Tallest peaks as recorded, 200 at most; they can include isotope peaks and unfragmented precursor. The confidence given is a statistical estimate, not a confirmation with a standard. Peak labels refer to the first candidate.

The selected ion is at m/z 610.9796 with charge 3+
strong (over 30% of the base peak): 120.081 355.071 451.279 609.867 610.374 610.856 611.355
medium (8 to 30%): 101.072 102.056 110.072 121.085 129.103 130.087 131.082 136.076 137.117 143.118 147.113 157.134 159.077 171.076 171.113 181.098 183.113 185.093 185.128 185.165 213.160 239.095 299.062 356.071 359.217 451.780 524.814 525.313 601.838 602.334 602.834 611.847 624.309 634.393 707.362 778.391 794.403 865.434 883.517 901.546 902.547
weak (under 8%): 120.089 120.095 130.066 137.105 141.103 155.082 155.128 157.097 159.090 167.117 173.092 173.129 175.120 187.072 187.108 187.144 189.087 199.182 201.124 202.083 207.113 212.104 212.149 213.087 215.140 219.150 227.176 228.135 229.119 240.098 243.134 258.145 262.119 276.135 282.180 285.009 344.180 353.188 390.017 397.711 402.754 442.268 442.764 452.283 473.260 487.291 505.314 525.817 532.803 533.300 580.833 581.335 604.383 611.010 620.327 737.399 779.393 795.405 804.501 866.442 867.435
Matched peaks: 155.128 (y(1) +K(+8.01)), 212.149 (y(2) +G), 359.217 (y(3) +F), 473.260 (y(4) +N), 620.327 (y(5) +F), 707.362 (y(6) +S), 778.391 (y(7) +A), 353.188 (b(3) +K(+8.01)TD), 624.309 (b(6) +PSS), 737.399 (b(7) +L), 794.403 (b(8) +G), 397.711 (b(8)(2+)), 865.434 (b(9) +A), 137.117 (y(1)-H2O), 258.145 (internal SLG), 120.081 (immonium F), 121.085 (immonium F 13C), 779.393 (y(7) 13C), 795.405 (b(8) 13C), 866.442 (b(9) 13C)
Proposed peptide: K(+8.01)TDPSSLGATSASFNFGK(+8.01)
Conf.: secure, 99%
Alternative assignments: none
Precursor mass error: +2.1 ppm | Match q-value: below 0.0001 | Measured neutral mass: 1829.917 Da

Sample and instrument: The study looks for host proteins near annexin A3 (ANXA3) in hepatitis C virus-infected hepatoma cells, using BioID2 proximity labeling with SILAC quantification. ANXA3-BioID2 or BioID2-only cells, HCV-infected or uninfected, were biotin-labeled. Sample details: organism: Homo sapiens; hepatitis C virus; strain: Huh7.5; material: cell lysate streptavidin pull-down; extract: biotinylated proteins, streptavidin enrichment, in-gel trypsin digest. Digestion protease: trypsin. Spectra from Q Exactive, fragmentation method HCD.